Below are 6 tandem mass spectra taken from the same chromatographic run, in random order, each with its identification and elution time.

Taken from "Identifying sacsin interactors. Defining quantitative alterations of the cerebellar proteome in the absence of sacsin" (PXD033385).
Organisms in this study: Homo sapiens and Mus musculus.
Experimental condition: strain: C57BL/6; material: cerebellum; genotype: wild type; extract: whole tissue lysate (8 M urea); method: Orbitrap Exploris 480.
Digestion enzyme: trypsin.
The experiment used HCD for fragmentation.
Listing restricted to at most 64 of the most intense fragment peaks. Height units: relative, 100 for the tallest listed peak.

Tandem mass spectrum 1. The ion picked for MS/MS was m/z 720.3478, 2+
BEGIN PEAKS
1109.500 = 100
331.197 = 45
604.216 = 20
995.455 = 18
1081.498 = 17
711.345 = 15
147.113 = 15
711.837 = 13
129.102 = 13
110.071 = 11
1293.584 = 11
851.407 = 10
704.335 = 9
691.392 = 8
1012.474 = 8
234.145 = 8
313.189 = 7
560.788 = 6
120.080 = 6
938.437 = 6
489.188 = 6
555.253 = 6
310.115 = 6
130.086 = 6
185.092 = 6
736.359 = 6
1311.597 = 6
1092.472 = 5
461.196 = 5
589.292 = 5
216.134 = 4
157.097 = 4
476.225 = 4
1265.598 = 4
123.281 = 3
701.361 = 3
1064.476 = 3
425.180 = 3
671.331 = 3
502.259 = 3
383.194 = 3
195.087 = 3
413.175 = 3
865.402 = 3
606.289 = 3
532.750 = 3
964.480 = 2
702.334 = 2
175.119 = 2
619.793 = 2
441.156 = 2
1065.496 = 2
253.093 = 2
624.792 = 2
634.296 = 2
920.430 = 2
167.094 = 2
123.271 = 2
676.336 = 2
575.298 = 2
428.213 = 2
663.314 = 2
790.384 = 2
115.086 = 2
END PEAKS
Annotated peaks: 1109.500 = b10; 331.197 = y3; 995.455 = b9; 1081.498 = a10; 711.345 = p-H2O 2+; 147.113 = y1; 711.837 = p-NH3 2+; 129.102 = y1-H2O; 1293.584 = b12; 851.407 = b7; 704.335 = b6; 234.145 = y2; 313.189 = y3-H2O; 560.788 = y10 2+; 120.080 = immonium F; 938.437 = b8; 555.253 = b10 2+; 130.086 = y1-NH3; 185.092 = internal-PS; 736.359 = y7; 1092.472 = b10-NH3; 589.292 = y6; 216.134 = y2-H2O; 157.097 = internal-PS-CO; 476.225 = b4; 502.259 = y5; 865.402 = y8; 964.480 = y9; 920.430 = b8-H2O; 676.336 = a6; 575.298 = b5; 428.213 = y4-NH3
Interpretation: FGDRVEFSGNPSK, probability 0.99
Elution time: 27.5 minutes

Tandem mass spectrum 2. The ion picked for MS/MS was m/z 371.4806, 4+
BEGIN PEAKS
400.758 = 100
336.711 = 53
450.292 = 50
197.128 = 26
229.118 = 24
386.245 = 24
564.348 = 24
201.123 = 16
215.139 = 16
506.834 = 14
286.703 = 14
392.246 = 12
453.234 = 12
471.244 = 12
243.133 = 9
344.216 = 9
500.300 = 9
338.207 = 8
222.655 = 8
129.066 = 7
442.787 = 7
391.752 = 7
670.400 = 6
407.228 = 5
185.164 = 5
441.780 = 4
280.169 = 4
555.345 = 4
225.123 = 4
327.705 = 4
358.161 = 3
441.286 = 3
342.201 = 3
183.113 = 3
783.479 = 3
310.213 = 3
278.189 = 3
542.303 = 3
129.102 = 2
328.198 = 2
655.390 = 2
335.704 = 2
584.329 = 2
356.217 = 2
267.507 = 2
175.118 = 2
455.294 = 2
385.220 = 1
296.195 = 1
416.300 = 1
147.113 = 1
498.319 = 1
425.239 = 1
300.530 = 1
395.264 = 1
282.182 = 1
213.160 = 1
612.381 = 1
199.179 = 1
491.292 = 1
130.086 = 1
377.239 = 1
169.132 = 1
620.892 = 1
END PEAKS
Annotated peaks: 400.758 = y6 2+; 450.292 = y7 2+; 229.118 = internal-ID; 564.348 = y9 2+; 201.123 = internal-ID-CO; 215.139 = a2; 506.834 = y8 2+; 286.703 = y4 2+; 392.246 = y6-NH3 2+; 453.234 = b4-H2O; 471.244 = b4; 243.133 = b2; 344.216 = y5 2+; 338.207 = b3-H2O; 391.752 = y6-H2O 2+; 670.400 = y5-NH3; 185.164 = internal-LV-CO; 441.780 = y7-NH3 2+; 555.345 = y9-H2O 2+; 225.123 = b2-H2O; 441.286 = y7-H2O 2+; 342.201 = internal-IID; 783.479 = y6-NH3; 278.189 = y4-NH3 2+; 129.102 = y1-H2O; 335.704 = y5-NH3 2+; 584.329 = b5; 356.217 = b3; 267.507 = y6 3+; 385.220 = internal-LDR; 416.300 = y3; 147.113 = y1; 498.319 = y8-NH3 2+; 300.530 = y7 3+; 213.160 = internal-LV; 612.381 = y10-NH3 2+; 130.086 = y1-NH3; 620.892 = y10 2+
Interpretation: EIIDLVLDRIRK, probability 0.99
Elution time: 63.2 minutes

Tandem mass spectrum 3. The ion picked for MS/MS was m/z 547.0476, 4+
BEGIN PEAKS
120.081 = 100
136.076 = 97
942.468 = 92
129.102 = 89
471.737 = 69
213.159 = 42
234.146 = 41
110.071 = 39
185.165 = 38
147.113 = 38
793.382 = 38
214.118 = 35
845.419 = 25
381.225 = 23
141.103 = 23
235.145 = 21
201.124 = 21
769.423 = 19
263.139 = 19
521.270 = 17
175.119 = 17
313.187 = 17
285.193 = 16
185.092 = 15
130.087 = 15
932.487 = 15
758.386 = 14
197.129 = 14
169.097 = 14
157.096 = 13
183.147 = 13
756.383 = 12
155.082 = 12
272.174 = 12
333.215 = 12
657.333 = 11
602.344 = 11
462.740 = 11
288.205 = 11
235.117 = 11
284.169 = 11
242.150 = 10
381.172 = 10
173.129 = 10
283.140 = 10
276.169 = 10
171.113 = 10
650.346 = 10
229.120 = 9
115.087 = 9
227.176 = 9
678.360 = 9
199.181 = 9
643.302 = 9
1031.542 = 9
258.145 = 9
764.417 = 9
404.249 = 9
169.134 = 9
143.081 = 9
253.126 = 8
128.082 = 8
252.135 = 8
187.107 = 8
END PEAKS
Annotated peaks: 120.081 = immonium F; 136.076 = immonium Y; 942.468 = y8; 129.102 = y1-H2O; 471.737 = y8 2+; 213.159 = internal-VL; 110.071 = immonium H; 185.165 = internal-VL-CO; 147.113 = y1; 845.419 = y7; 381.225 = y3; 235.145 = b4-NH3 2+; 769.423 = b7; 263.139 = internal-YV; 521.270 = y9 2+; 185.092 = internal-PS; 130.087 = y1-NH3; 932.487 = b8; 758.386 = y6; 197.129 = internal-VP; 157.096 = internal-PS-CO; 155.082 = internal-PG; 657.333 = y5; 462.740 = y8-H2O 2+; 235.117 = internal-PH; 284.169 = y2; 276.169 = b2; 1031.542 = b9; 169.134 = internal-VP-CO; 252.135 = internal-PPG
Interpretation: FKLPPGEYVLVPSTFEPHK, probability 0.99
Elution time: 59.8 minutes

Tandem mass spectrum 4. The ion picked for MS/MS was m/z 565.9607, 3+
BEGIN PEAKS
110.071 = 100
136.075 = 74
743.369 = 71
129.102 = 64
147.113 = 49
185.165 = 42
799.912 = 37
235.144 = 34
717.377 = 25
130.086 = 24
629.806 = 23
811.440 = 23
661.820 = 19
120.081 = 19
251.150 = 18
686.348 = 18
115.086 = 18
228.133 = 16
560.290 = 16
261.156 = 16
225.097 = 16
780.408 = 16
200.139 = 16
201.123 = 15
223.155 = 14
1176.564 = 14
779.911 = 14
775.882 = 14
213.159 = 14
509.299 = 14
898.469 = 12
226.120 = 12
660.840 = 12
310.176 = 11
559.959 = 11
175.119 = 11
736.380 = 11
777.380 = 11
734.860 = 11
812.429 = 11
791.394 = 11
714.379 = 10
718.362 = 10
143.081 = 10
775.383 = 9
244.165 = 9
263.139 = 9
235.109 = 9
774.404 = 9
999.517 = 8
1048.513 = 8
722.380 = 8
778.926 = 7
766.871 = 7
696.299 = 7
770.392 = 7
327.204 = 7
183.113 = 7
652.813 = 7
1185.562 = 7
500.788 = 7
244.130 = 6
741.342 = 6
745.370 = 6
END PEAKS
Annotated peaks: 110.071 = immonium H; 129.102 = y1-H2O; 147.113 = y1; 130.086 = y1-NH3; 661.820 = b11 2+; 560.290 = p-NH3 3+; 261.156 = y2; 225.097 = b2; 780.408 = y13 2+ isotope; 779.911 = y13 2+; 775.882 = b13 2+ isotope; 559.959 = p-H2O 3+; 736.380 = y12 2+; 718.362 = b12 2+; 775.383 = b13 2+; 774.404 = y6; 766.871 = b13-NH3 2+; 696.299 = b6; 652.813 = b11-H2O 2+; 500.788 = y8 2+; 244.130 = y2-NH3
Interpretation: HSLDQDLLREDLNK, probability 0.99
Elution time: 37.5 minutes

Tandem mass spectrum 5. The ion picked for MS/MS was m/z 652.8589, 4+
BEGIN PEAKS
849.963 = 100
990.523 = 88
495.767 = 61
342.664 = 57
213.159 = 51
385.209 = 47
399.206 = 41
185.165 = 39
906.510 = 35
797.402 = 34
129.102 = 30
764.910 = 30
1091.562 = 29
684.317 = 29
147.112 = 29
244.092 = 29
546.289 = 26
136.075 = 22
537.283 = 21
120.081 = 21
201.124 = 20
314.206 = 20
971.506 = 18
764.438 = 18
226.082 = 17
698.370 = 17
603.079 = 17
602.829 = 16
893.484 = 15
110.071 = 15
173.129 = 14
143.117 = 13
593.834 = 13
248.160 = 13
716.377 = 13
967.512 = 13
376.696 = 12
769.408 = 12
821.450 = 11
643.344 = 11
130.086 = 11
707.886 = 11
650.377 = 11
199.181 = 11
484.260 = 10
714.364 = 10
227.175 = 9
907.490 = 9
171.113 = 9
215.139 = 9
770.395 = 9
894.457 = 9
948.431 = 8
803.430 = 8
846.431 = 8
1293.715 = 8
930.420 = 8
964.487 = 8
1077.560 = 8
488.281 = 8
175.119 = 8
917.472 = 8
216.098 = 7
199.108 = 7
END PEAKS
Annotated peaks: 849.963 = y15 2+; 342.664 = b5 2+; 399.206 = b6 2+; 906.510 = y16 2+; 797.402 = b6; 129.102 = y1-H2O; 764.910 = y13 2+; 684.317 = b5; 147.112 = y1; 537.283 = y9 2+; 120.081 = immonium F; 110.071 = immonium H; 593.834 = y10 2+; 967.512 = b8; 769.408 = a6; 821.450 = y14 2+; 130.086 = y1-NH3; 707.886 = y12 2+; 650.377 = y11 2+; 484.260 = b8 2+; 846.431 = y7; 917.472 = y8
Interpretation: FRHENIIGINDIIRAPTIEQMK, probability 0.90
Elution time: 57.5 minutes

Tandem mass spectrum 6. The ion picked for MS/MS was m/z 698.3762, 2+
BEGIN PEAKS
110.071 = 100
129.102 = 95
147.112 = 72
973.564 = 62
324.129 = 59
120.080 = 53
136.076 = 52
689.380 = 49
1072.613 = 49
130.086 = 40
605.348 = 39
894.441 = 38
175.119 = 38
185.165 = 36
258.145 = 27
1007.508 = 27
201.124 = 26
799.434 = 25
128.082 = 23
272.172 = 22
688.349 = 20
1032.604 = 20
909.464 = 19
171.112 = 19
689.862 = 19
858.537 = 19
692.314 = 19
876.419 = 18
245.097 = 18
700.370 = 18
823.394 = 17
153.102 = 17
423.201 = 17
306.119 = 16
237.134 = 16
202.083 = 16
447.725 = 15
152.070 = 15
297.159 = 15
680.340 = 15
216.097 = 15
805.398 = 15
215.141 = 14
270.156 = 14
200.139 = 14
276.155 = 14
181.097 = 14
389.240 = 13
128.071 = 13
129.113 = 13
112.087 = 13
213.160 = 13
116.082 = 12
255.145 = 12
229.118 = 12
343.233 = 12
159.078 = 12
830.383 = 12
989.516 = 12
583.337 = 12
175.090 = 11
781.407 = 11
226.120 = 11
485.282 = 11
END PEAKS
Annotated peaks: 110.071 = immonium H; 129.102 = y1-H2O; 147.112 = y1; 973.564 = y9; 324.129 = b3; 689.380 = p-H2O 2+; 1072.613 = y10; 130.086 = y1-NH3; 605.348 = y11 2+; 894.441 = b9; 258.145 = y2-H2O; 1007.508 = b10; 689.862 = p-NH3 2+; 858.537 = y8; 692.314 = b7-H2O; 876.419 = b9-H2O; 823.394 = b8; 423.201 = b4; 306.119 = b3-H2O; 237.134 = internal-HV; 447.725 = b9 2+; 805.398 = b8-H2O; 276.155 = y2; 389.240 = y3; 159.078 = a2; 989.516 = b10-H2O
Interpretation: EGHVDTALALLEK, probability 0.99
Elution time: 50.2 minutes